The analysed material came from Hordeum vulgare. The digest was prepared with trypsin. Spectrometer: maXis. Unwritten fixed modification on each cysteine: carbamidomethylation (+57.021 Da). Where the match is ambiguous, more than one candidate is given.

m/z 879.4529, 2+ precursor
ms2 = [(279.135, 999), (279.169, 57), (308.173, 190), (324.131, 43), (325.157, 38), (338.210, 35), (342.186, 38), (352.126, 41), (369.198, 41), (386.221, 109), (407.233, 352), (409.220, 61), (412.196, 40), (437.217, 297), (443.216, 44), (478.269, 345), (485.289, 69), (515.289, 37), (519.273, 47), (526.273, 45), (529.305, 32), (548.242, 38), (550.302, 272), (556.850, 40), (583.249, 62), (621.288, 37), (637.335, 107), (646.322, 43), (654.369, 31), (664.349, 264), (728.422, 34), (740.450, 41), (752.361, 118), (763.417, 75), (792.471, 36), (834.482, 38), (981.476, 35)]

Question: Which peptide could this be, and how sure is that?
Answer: IGHELSDGSVVWAKPY
Match probability: 99%

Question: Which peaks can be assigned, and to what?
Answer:
  279.135 y2
  308.173 b3
  324.131 GHE internal
  386.221 WAK internal
  407.233 y3
  409.220 a4
  437.217 b4
  478.269 y4
  485.289 VWAK internal
  550.302 b5
  637.335 b6
  664.349 y5
  752.361 b7
  763.417 y6

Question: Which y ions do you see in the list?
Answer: y2, y3, y4, y5 and y6.

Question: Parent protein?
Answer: Purple acid phosphatase (F2D8A5), residues 263 to 278; the same sequence is also encoded elsewhere (other genes: 2).

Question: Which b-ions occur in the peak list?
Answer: b3, b4, b5, b6 and b7.